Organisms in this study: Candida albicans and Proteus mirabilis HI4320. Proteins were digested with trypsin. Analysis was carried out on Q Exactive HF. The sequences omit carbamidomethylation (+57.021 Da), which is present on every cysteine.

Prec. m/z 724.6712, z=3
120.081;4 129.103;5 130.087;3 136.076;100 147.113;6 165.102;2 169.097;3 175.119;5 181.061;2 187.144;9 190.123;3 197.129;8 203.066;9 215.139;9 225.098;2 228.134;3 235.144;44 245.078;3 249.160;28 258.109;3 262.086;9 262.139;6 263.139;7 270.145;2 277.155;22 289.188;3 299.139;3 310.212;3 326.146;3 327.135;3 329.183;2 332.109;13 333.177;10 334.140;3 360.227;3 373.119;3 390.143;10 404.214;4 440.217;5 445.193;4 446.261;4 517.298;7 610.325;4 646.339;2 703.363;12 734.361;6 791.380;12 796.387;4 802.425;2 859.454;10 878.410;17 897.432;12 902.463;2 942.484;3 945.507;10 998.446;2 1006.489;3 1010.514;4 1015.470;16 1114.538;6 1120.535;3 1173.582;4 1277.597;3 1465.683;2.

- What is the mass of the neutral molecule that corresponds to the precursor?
  2170.992 Da, calculated as (m/z − 1.00728) × 3.

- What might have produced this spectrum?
  1) YVSDELSTYVHSGPGNQYR: almost certain

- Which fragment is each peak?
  {"imm Y": 136.076, "y1": 175.119, "int. SD": 203.066, "int. HS": 225.098, "a2": 235.144, "int. DE": 245.078, "b2": 263.139, "int. GPGN": 326.146, "int. SDE": 332.109, "int. SDEL": 445.193, "y6": 734.361, "y7": 791.380, "y8": 878.410, "y9-NH3": 998.446, "y9": 1015.470, "y10": 1114.538, "y11": 1277.597, "y13": 1465.683}
Another precursor seems to contribute: ITLNM(+15.99)GVGEAIADK [z=2] - y1 147.113, b2 215.139, y2 262.139, y3 333.177, y4 446.261, y5 517.298, y6 646.339, y7 703.363, y8 802.425, y9 859.454, y10 1006.489, y11 1120.535